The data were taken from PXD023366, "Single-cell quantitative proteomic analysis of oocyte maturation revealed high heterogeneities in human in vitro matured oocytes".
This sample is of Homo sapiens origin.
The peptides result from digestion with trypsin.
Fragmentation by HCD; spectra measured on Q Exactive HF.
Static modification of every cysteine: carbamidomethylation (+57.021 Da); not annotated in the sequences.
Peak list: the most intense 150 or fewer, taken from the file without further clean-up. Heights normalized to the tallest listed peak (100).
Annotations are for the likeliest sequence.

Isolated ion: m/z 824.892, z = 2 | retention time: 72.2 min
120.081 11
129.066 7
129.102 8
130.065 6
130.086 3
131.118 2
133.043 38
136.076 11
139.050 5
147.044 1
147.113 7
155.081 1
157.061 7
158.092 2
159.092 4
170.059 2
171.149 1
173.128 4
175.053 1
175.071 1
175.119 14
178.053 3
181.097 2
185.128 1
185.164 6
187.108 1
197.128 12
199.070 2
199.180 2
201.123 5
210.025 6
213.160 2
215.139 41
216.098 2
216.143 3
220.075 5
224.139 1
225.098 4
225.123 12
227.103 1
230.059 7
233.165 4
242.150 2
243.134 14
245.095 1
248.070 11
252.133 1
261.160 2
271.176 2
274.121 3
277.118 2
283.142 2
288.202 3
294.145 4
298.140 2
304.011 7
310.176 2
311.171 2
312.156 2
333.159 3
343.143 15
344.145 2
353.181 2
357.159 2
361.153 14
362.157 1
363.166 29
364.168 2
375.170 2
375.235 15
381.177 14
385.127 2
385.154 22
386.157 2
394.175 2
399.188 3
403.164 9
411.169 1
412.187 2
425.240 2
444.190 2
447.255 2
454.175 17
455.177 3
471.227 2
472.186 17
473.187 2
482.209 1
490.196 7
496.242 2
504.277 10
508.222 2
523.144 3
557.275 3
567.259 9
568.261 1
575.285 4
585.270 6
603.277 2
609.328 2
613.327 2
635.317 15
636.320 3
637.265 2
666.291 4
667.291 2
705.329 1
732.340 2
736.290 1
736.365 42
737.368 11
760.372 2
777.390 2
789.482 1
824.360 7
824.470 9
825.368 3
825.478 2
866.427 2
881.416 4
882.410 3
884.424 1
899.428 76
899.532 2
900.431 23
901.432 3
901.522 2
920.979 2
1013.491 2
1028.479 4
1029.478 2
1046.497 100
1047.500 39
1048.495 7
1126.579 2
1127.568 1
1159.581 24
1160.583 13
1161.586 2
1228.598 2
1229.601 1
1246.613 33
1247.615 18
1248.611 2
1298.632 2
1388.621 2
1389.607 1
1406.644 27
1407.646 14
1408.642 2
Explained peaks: 175.119 y1 +R, 288.202 y2 +L, 375.235 y3 +S, 504.277 y4 +E, 635.317 y5 +M, 736.365 y6 +T, 899.428 y7 +Y, 1046.497 y8 +F, 1159.581 y9 +L, 1246.613 y10 +S, 1406.644 y11 +C, 760.372 y12^2 +I, 243.134 b2 +EI, 403.164 b3 +C, 490.196 b4 +S, 603.277 b5 +L, 158.092 y1-NH3, 271.176 y2-NH3, 881.416 y7-H2O, 1028.479 y8-H2O, 1228.598 y10-H2O, 1388.621 y11-H2O, 1389.607 y11-NH3, 225.123 b2-H2O, 385.154 b3-H2O, 472.186 b4-H2O, 585.270 b5-H2O, 732.340 b6-H2O, 215.139 a2, 375.170 a3, 575.285 a5, 173.128 int. SL-CO, 201.123 int. SL, 220.075 int. CS-CO, 230.059 int. CS-H2O, 233.165 int. LF-CO, 248.070 int. CS, 261.160 int. LF, 274.121 int. IC, 343.143 int. ICS-H2O, 361.153 int. ICS, 394.175 int. FYT-H2O, 412.187 int. FYT, 508.222 int. CSLF, 120.081 immonium F, 133.043 immonium C(cam), 136.076 immonium Y, 216.143 a2 M+1, 344.145 int. ICS-H2O M+1, 362.157 int. ICS M+1, 386.157 b3-H2O M+1, 473.187 b4-H2O M+1, 636.320 y5 M+1, 737.368 y6 M+1, 900.431 y7 M+1, 901.432 y7 M+2, 1029.478 y8-H2O M+1, 1047.500 y8 M+1, 1048.495 y8 M+2, 1160.583 y9 M+1, 1161.586 y9 M+2, 1229.601 y10-H2O M+1, 1247.615 y10 M+1, 1248.611 y10 M+2, 1407.646 y11 M+1, 1408.642 y11 M+2
Proposed sequence: EICSLFYTMESLR
Estimated confidence: 99%
Close rivals: none
Monoisotopic mass: 1647.7637 Da | Explained intensity: 73% | Backbone bonds with an ion: 12 of 12 | Source protein: NACHT, LRR and PYD domains-containing protein 11 (NLRP11, P59045) | Taxon: Homo sapiens | Residues whose order the peaks leave open: none